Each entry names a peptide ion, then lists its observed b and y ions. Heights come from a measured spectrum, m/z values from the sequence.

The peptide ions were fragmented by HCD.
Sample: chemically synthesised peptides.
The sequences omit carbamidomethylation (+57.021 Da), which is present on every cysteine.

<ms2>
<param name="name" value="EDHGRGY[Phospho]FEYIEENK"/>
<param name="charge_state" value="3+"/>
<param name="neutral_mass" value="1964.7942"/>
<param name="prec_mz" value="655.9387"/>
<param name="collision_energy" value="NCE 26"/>
<mz_values>147.113 245.077 261.156 382.136 390.198 439.157 519.241 586.214 632.325 667.746 724.288 788.809 792.840 795.388 853.330 861.370 924.431</mz_values>
<intensity_values>370 50 889 50 999 150 330 460 280 450 90 210 430 350 180 210 90</intensity_values>
<ann>"y1" "b2" "y2" "b3" "y3" "b4" "y4" "b9^2" "y5" "b10^2" "b11^2" "b12^2" "y12^2" "y6" "b13^2" "y13^2" "y7"</ann>
</ms2>

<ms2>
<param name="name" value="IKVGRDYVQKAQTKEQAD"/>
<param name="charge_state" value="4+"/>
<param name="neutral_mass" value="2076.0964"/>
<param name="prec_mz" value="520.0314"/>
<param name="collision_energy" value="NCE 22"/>
<mz_values>134.045 205.082 242.186 335.206 579.624 612.646 625.015 648.694 655.345 704.857</mz_values>
<intensity_values>30 20 70 20 100 999 10 20 250 20</intensity_values>
<ann>"y1" "y2" "b2" "b6^2" "y15^3" "y16^3" "b16^3" "b17^3" "y17^3" "y12^2"</ann>
</ms2>

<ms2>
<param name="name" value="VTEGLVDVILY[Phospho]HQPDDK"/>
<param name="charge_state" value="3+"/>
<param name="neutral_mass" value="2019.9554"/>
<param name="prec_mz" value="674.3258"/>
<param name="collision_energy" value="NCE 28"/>
<mz_values>147.113 201.123 262.140 330.166 474.219 604.771 654.305 711.819 739.337 761.353 817.895 846.406 910.927 961.451 982.367 1095.451 1208.535 1307.603 1422.630</mz_values>
<intensity_values>240 619 360 100 240 240 280 330 220 539 90 919 999 869 300 420 360 90 220</intensity_values>
<ann>"y1" "b2" "y2" "b3" "y4" "y9^2" "y10^2" "y11^2" "y6" "y12^2" "y13^2" "y14^2" "y15^2" "y16^2" "y7" "y8" "y9" "y10" "y11"</ann>
</ms2>

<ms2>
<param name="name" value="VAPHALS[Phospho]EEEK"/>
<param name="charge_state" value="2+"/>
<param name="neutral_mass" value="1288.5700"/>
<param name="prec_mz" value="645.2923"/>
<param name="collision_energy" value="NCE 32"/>
<mz_values>147.113 171.113 276.155 405.224 476.262 534.241 560.240 589.346 595.758 701.239 814.323 885.360 1014.429 1119.472</mz_values>
<intensity_values>280 270 380 130 140 130 999 60 130 60 40 190 40 90</intensity_values>
<ann>"y1" "b2" "y2" "b4" "b5" "y4" "y9^2" "b6" "y10^2" "y5" "y6" "y7" "b9" "y9"</ann>
</ms2>

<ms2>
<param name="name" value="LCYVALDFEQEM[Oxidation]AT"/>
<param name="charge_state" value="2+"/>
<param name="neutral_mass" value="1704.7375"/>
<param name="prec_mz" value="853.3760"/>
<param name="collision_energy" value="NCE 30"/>
<mz_values>120.066 191.103 274.122 338.138 437.185 467.181 536.254 595.239 607.291 720.375 724.282 835.402 871.350 982.470 1111.513 1239.571 1368.614</mz_values>
<intensity_values>90 120 999 170 819 100 240 110 360 230 50 140 30 50 60 30 50</intensity_values>
<ann>"y1" "y2" "b2" "y3" "b3" "y4" "b4" "y5" "b5" "b6" "y6" "b7" "y7" "b8" "b9" "b10" "b11"</ann>
</ms2>

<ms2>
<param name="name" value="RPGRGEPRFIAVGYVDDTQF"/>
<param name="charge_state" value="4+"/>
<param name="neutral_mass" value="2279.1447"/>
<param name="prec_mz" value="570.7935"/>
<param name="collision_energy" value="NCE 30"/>
<mz_values>166.086 254.161 294.145 327.178 413.235 446.258 465.265 519.620 552.642 590.985 619.349 629.327 653.348 657.330 663.010 668.883 697.394 705.696 765.883 778.926 828.460 885.974 943.487</mz_values>
<intensity_values>500 10 50 110 20 30 120 450 330 609 20 999 10 290 180 20 70 90 10 120 50 30 30</intensity_values>
<ann>"y1" "b2" "y2" "b6^2" "b11^3" "b12^3" "b13^3" "b14^3" "b15^3" "b16^3" "b11^2" "b17^3" "b6" "y17^3" "b18^3" "b12^2" "b13^2" "b19^3" "y13^2" "b14^2" "b15^2" "b16^2" "b17^2"</ann>
</ms2>

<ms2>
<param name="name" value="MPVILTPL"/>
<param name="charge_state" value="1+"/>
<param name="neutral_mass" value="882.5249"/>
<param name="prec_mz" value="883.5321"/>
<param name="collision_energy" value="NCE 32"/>
<mz_values>229.101 229.155 328.169 330.202 441.253 554.337 655.385</mz_values>
<intensity_values>100 330 999 120 619 310 180</intensity_values>
<ann>"b2" "y2" "b3" "y3" "b4" "b5" "b6"</ann>
</ms2>

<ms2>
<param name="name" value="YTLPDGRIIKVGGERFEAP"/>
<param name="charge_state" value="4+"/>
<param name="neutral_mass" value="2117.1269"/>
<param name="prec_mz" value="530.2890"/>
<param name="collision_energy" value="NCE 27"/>
<mz_values>116.071 187.108 265.118 481.241 510.291 580.985 590.282 618.679 644.683 652.362 668.362 764.933 805.384 822.447 862.405 870.973 961.474</mz_values>
<intensity_values>131 20 182 10 383 999 20 999 20 424 50 30 20 30 71 262 30</intensity_values>
<ann>"y1" "y2" "b2" "y9^2" "y14^3" "y16^3" "b5" "y17^3" "b17^3" "y18^3" "b18^3" "y14^2" "y7" "y15^2" "y8" "y16^2" "y9"</ann>
</ms2>

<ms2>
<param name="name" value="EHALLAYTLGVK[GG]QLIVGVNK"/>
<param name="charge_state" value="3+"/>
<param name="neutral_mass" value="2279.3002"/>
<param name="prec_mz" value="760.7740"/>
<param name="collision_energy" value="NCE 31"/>
<mz_values>147.113 226.119 261.156 267.109 315.203 318.179 338.146 360.224 399.711 417.246 450.235 451.230 516.314 535.287 556.843 564.314 606.377 629.398 634.888 635.351 691.430 705.891 741.954 742.482 769.920 798.414 823.485 826.462 859.004 870.541 883.004 899.462 915.546 932.538 961.049 972.088 1007.607 1012.546 1069.568 1112.679 1168.636 1211.747 1268.769 1381.853 1482.900</mz_values>
<intensity_values>160 120 759 999 40 30 679 110 20 999 110 380 829 90 519 420 210 559 340 589 200 50 120 619 50 360 170 90 270 639 40 310 220 40 30 80 230 120 290 500 180 100 400 90 60</intensity_values>
<ann>"y1" "b4^2" "y2" "b2" "y6^2" "b6^2" "b3" "y3" "b7^2" "y4" "b8^2" "b4" "y5" "b10^2" "y9^2" "b5" "y10^2" "y6" "y11^2" "b6" "y12^2" "b12^2" "y13^2" "y7" "b13^2" "b7" "y14^2" "b14^2" "y15^2" "y8" "b15^2" "b8" "y16^2" "b16^2" "b17^2" "y17^2" "y18^2" "b9" "b10" "y9" "b11" "y10" "y11" "y12" "y13"</ann>
</ms2>

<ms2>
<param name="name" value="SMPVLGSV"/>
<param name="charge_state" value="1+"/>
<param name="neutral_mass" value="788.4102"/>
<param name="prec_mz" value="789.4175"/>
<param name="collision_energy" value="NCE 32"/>
<mz_values>205.118 219.080 316.133 375.224 415.201 528.285 571.345</mz_values>
<intensity_values>240 350 410 330 400 110 999</intensity_values>
<ann>"y2" "b2" "b3" "y4" "b4" "b5" "y6"</ann>
</ms2>

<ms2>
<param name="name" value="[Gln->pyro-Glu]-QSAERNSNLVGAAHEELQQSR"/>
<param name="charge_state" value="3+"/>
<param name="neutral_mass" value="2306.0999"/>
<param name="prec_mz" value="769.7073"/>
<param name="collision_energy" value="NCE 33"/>
<mz_values>175.119 199.071 262.151 270.108 378.667 390.210 435.689 492.231 513.752 518.268 541.765 549.270 555.252 570.276 584.789 605.794 613.300 631.352 662.834 669.295 709.842 756.327 760.395 774.363 838.885 870.370 889.437 895.427 959.456 983.454 1026.496 1082.522 1097.533 1098.541 1139.544 1168.571 1210.581 1225.592 1281.618 1324.660</mz_values>
<intensity_values>190 20 70 30 30 140 140 350 709 170 90 120 50 140 70 60 250 350 100 80 190 90 719 230 180 659 999 100 70 559 519 190 210 110 220 70 200 500 500 90</intensity_values>
<ann>"y1" "b2" "y2" "b3" "b7^2" "y3" "b8^2" "b9^2" "y8^2" "y4" "b10^2" "y9^2" "b5" "b11^2" "y10^2" "b12^2" "y11^2" "y5" "y12^2" "b6" "b14^2" "b7" "y6" "b15^2" "b16^2" "b8" "y7" "b17^2" "b18^2" "b9" "y8" "b10" "y9" "y20^2" "b11" "y10" "b12" "y11" "b13" "y12"</ann>
</ms2>

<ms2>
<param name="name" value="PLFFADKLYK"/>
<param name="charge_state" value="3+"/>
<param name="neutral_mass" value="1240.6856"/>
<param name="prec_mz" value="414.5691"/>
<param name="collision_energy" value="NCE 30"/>
<mz_values>147.113 211.144 276.181 310.176 333.695 358.213 369.213 423.260 442.747 505.281 516.282 551.355 572.824 576.318 666.382 691.345 737.419 819.440 884.488 932.524 1031.556</mz_values>
<intensity_values>430 629 100 490 40 509 70 430 370 210 470 310 170 130 380 140 999 50 949 40 190</intensity_values>
<ann>"y1" "b2" "y4^2" "y2" "y5^2" "b3" "y6^2" "y3" "y7^2" "b4" "y8^2" "y4" "y9^2" "b5" "y5" "b6" "y6" "b7" "y7" "b8" "y8"</ann>
</ms2>

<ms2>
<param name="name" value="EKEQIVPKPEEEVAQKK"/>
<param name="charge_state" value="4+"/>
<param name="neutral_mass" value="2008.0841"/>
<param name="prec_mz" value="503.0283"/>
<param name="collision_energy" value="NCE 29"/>
<mz_values>147.113 237.655 258.145 275.208 287.190 314.669 351.711 364.203 387.187 403.266 416.232 428.238 461.261 474.303 515.246 529.280 573.372 584.656 593.327 621.667 627.354 628.330 641.854 654.346 691.388 702.414 718.867 727.398 747.930 831.457 1057.552</mz_values>
<intensity_values>80 60 30 80 150 30 30 30 20 60 10 170 30 390 100 390 120 20 110 20 40 240 999 40 100 30 70 50 30 20 260</intensity_values>
<ann>"y1" "y4^2" "b2" "y2" "y5^2" "b5^2" "y6^2" "b6^2" "b3" "y3" "y7^2" "y11^3" "y12^3" "y4" "b4" "y9^2" "y5" "y15^3" "y10^2" "b16^3" "y16^3" "b5" "y11^2" "b11^2" "y12^2" "y6" "b12^2" "b6" "y13^2" "y7" "y9"</ann>
</ms2>

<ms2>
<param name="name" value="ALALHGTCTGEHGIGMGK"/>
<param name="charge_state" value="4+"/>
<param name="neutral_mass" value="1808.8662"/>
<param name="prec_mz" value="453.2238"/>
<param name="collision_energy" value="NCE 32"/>
<mz_values>147.113 185.128 204.134 256.166 335.175 350.184 392.196 443.216 481.215 493.740 505.280 518.910 542.589 562.302 573.755 580.284 624.279 624.793 652.790 653.304 699.361 721.319 828.403 885.425 986.472 1146.503 1304.572</mz_values>
<intensity_values>300 440 320 20 60 250 220 50 999 60 70 100 370 340 120 110 60 50 370 240 150 300 30 100 90 20 20</intensity_values>
<ann>"y1" "b2" "y2" "b3" "y3" "y7^2" "y4" "y9^2" "y14^3" "y10^2" "y5" "y15^3" "y16^3" "y6" "y11^2" "y17^3" "y12^2" "b12^2" "y13^2" "b13^2" "y7" "y14^2" "y8" "y9" "y10" "y11" "y13"</ann>
</ms2>